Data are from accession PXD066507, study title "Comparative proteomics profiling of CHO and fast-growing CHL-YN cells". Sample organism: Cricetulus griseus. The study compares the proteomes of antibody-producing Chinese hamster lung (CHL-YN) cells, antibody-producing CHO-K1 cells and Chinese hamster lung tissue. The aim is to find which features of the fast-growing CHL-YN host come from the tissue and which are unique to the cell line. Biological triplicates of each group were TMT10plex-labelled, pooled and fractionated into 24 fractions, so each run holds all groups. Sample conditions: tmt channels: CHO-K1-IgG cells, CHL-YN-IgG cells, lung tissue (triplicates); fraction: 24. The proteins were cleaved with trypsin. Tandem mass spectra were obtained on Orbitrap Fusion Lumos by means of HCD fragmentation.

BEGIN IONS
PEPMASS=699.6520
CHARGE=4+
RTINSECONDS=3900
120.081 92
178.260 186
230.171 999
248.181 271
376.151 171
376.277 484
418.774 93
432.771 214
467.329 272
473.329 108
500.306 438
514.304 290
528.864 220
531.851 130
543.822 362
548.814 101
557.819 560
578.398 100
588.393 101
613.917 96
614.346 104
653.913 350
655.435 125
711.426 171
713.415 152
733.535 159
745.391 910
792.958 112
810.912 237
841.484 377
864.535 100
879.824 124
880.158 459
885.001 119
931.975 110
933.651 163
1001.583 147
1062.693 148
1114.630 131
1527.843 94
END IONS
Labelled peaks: {"intact tag": 230.171, "internal-PYD": 376.151, "y1": 376.277, "b3²⁺": 432.771, "y4²⁺": 467.329, "b4²⁺": 514.304, "y5²⁺": 531.851, "b5-H2O²⁺": 548.814, "b5²⁺": 557.819, "y6²⁺": 588.393, "y7²⁺": 653.913, "y8²⁺": 711.426, "y2": 733.535, "b8²⁺": 745.391, "y9²⁺": 792.958, "b9²⁺": 810.912, "y10²⁺": 841.484, "b3": 864.535, "y11²⁺": 885.001, "b11²⁺": 931.975, "y4": 933.651, "y5": 1062.693, "b5": 1114.630}
Call: [TMT6plex]-YK[TMT6plex]NYSPYDMLESIK[TMT6plex]K[TMT6plex]
Posterior probability: 0.99
Lower-ranked matches: nothing close
Elemental formula: C118[13C]16H211N23[15N]4O34S
Intensity explained: 67%
Bond coverage: 11 of 14
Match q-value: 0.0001
From protein: Annexin (Anxa2, A0A8C2QG32)
Position in protein: 232-246
Organism: Cricetulus griseus